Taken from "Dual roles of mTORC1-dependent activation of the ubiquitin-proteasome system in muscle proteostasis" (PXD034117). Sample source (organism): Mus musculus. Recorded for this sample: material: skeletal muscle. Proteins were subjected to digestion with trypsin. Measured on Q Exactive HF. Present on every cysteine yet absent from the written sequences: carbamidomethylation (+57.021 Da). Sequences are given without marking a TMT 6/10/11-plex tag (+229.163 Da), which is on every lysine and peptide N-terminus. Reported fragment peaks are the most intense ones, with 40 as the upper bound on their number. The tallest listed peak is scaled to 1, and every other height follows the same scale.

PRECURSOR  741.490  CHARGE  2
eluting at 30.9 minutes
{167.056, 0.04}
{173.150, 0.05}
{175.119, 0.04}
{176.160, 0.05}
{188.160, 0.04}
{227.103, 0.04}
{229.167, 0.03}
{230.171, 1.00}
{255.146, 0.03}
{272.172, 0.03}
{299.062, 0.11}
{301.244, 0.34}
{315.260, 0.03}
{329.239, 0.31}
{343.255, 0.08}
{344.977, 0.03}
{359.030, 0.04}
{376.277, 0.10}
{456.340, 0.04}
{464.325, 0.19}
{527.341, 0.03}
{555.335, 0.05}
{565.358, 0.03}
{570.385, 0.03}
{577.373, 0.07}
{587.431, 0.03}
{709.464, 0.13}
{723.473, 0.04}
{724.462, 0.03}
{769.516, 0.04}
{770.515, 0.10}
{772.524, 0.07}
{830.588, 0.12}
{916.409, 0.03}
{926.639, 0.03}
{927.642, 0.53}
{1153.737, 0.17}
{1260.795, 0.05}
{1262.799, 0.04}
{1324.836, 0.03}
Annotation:
227.10,int(PE)
230.17,cleaved tag
301.24,a1
329.24,b1
376.28,y1
464.33,y4²⁺
527.34,a3
555.34,b3
577.37,y6²⁺
830.59,y3
927.64,y4
1153.74,y6
Candidate peptides:
1. VPEPPKK - moderate